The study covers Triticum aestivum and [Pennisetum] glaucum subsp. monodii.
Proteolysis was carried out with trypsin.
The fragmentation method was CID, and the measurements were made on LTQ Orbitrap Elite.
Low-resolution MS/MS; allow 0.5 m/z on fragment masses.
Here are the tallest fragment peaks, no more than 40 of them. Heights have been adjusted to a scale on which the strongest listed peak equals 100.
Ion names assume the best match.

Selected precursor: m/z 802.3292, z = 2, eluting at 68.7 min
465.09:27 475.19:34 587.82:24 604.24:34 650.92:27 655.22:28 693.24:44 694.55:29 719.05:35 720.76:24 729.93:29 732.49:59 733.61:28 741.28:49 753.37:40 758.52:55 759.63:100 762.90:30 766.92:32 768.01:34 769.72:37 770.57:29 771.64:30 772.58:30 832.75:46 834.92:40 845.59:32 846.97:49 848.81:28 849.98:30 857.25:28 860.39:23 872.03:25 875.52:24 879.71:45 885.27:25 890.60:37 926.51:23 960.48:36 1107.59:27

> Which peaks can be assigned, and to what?
  475.19 y(4)
  604.24 y(5) +E
  732.49 y(6) +Q
  845.59 y(7) +L
  960.48 y(8) +D
  1107.59 y(9) +M(+15.99)
  733.61 y(6) M+1

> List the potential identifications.
YMAMM(+15.99)DLQEGNER
Conf.: highly likely
Lower-ranked matches: YMAM(+15.99)MDLQEGNER (less likely)

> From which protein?
Malic enzyme (LOC123079139, A0A3B6GW23, Triticum aestivum), residues 179 to 191 (other genes whose proteins hold it: 1).

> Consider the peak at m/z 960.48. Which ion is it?
The peak at m/z 960.48 is the ion y(8), which here means the last 8 residues (DLQEGNER), charge 1+.

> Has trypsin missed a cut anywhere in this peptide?
Missed cleavages: none.